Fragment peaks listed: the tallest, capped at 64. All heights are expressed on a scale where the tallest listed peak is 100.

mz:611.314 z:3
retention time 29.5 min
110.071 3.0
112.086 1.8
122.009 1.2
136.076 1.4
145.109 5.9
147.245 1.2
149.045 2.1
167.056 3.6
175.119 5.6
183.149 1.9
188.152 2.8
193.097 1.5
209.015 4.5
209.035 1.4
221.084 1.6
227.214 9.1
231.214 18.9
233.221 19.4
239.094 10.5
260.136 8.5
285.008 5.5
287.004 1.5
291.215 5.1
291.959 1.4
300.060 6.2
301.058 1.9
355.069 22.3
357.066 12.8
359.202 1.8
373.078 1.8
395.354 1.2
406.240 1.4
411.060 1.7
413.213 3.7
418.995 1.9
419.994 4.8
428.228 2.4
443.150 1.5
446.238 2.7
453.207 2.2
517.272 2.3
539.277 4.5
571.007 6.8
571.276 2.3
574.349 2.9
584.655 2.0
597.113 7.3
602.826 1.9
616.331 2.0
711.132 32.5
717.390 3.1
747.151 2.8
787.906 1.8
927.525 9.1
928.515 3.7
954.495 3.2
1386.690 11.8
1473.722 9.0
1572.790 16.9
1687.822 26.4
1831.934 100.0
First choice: (itraq4)-DVSPGC(mmts)RPITVSPGTR 0.99
Mods: an iTRAQ 4-plex tag on the N-terminus and methylthio (MMTS) blocking on C6 | Bonds covered: 8 of 15 | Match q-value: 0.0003 | Observed mass: 1830.920 Da | Stretches of unproven order: P4-R7, P8-I9, S12-T15
Marked peaks:
112.09,immonium R-NH3
145.11,whole tag
175.12,y(1)
260.14,b(1)
359.20,b(2)
413.21,y(4)-NH3
428.23,b(3)-H2O
446.24,b(3)
453.21,b(7)^2+
517.27,y(5)
616.33,y(6)
717.39,y(7)
927.53,y(9)
1386.69,y(13)
1473.72,y(14)
1572.79,y(15)
1831.93,parent

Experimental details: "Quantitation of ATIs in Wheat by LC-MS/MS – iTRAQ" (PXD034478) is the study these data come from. Species in the dataset: Triticum aestivum and Triticum turgidum subsp. durum. Sample details: material: wholemeal flour (grain); extract: total extractable protein (50% 1-propanol, Tris-HCl, DTT), tryptic peptides; itraq mix: control cultivar (114, 116) and ATI-silenced line (115, 117). Digestion enzyme: trypsin. The mass spectrometer used for acquisition was Q Exactive HF.